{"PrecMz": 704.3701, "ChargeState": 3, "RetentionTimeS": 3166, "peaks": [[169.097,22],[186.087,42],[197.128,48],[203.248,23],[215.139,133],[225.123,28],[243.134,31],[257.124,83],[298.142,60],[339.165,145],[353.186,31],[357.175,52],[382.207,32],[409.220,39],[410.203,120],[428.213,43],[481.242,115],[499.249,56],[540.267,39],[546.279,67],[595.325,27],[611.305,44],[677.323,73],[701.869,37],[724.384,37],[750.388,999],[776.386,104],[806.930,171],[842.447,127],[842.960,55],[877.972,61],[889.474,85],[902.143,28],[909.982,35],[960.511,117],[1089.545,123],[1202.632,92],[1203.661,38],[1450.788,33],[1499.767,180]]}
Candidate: ELNAAIPAEIEAIVMHSFR
Match confidence: near certain
Other contenders: none
Modified residues: none
Theoretical neutral mass: 2110.0881 Da
Bonds covered: 14 of 18
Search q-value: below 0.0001
Taxon: Ferrimicrobium acidiphilum
Residues whose order the peaks leave open: E1-L2, A8-E9, S17-R19
Ions assigned:
mz,ion
169.097,int PA
186.087,int NA
215.139,a2
225.123,b2-H2O
243.134,b2
257.124,int NAA
298.142,int PAE
339.165,y5 2+
357.175,b3
409.220,y3
410.203,b4-H2O
428.213,b4
481.242,b5-H2O
499.249,b5
540.267,int PAEIE
546.279,y4
611.305,int PAEIEA
677.323,y5
701.869,y12 2+
750.388,y13 2+
776.386,y6
806.930,y14 2+
842.447,y15 2+
877.972,y16 2+
889.474,y7
960.511,y8
1089.545,y9
1202.632,y10
1499.767,y13

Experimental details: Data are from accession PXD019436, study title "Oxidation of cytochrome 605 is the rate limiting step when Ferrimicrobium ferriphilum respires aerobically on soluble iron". The sample analysed here came from Ferrimicrobium acidiphilum DSM 19497. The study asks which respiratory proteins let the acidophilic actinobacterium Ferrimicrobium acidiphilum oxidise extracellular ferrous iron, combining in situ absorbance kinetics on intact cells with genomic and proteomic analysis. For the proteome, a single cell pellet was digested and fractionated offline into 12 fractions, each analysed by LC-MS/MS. The enzyme used for digestion was trypsin. Recorded with HCD fragmentation (instrument: Orbitrap Fusion).